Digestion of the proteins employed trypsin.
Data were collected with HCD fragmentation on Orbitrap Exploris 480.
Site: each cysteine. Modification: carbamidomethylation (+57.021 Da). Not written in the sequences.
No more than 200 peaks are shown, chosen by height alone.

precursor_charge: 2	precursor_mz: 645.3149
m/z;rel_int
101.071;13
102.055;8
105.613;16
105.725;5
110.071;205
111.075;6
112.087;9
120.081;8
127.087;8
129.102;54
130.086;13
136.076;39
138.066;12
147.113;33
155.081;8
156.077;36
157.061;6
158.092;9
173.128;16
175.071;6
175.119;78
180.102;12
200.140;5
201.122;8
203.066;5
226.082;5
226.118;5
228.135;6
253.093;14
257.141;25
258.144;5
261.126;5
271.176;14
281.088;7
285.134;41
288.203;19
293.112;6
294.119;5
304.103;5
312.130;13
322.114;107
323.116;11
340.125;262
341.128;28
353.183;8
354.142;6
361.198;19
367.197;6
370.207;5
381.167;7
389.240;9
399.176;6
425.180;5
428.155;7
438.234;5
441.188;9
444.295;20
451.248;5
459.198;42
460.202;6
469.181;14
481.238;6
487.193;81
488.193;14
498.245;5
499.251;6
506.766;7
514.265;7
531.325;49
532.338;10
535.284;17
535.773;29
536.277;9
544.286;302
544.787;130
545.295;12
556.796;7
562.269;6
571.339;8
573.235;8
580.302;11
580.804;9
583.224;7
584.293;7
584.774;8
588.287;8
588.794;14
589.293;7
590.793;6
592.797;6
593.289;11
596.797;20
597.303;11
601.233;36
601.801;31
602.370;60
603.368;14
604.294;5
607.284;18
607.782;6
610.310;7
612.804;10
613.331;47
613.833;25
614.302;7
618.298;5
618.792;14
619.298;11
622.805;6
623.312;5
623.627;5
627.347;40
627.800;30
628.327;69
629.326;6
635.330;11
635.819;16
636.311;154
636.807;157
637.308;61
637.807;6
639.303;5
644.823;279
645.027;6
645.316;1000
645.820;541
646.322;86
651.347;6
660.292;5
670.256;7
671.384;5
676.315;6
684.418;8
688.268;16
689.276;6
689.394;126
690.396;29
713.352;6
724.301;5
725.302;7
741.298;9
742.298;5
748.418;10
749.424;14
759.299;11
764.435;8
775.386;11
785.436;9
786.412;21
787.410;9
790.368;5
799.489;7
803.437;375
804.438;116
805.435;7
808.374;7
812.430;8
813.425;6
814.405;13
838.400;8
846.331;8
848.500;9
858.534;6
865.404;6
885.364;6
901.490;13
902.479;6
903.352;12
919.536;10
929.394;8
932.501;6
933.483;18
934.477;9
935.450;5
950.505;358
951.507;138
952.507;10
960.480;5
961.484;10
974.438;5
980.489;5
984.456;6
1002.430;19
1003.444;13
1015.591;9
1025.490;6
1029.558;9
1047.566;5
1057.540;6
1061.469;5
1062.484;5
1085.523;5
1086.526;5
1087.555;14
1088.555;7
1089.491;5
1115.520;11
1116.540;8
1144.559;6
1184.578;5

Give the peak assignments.
y1 +R (175.119), y2 +L (288.203), y4 +GV (444.295), y5 +S (531.325), y7 +SA (689.394), y8 +N (803.437), y9 +F (950.505), y10 +H (1087.555), y10 2+ (544.286), y11 2+ +D (601.801), b2 +SD (203.066), b3 +H (340.125), b4 +F (487.193), b5 +N (601.233), b6 +S (688.268), b7 +A (759.299), b8 +S (846.331), b9 +G (903.352), b10 +V (1002.430), b11 +L (1115.520), y1-NH3 (158.092), y2-NH3 (271.176), y7-H2O (671.384), y8-NH3 (786.412), y9-H2O (932.501), y9-NH3 (933.483), y10-H2O 2+ (535.284), y10-NH3 2+ (535.773), y11-H2O (1184.578), y11-H2O 2+ (592.797), y11-NH3 2+ (593.289), b3-H2O (322.114), b4-H2O (469.181), b5-H2O (583.224), b6-H2O (670.256), b7-H2O (741.298), a2 (175.071), a3 (312.130), a4 (459.198), a10 (974.438), prec-H2O 2+ (636.311), prec-NH3 2+ (636.807), prec 2+ (645.316), internal DH (253.093), internal HF-CO (257.141), internal HF (285.134), internal HFN (399.176), Imm-H (110.071), Imm-R-NH3 (112.087), Imm-F (120.081), Imm-H M+1 (111.075), internal HF-CO M+1 (258.144), b3-H2O M+1 (323.116), b3 M+1 (341.128), a4 M+1 (460.202), b4 M+1 (488.193), y10-NH3 2+ M+1 (536.277), y10 2+ M+1 (544.787), prec-NH3 2+ M+1 (637.308), prec-NH3 2+ M+2 (637.807), prec 2+ M+1 (645.820), prec 2+ M+2 (646.322), b6 M+1 (689.276), y7 M+1 (690.396), b7-H2O M+1 (742.298), y8-NH3 M+1 (787.410), y8 M+1 (804.438), y8 M+2 (805.435), y9 M+1 (951.507), y9 M+2 (952.507), y10 M+1 (1088.555)

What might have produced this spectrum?
SDHFNSASGVLR
Reliability: 99%
Apparently also in the isolation window: ERLDVGGMGQAR, charge 2, m/z 644.83; its peaks: b4 (514.265), b5 (613.331), y6 (619.298), y7 (676.315), y8 (775.386)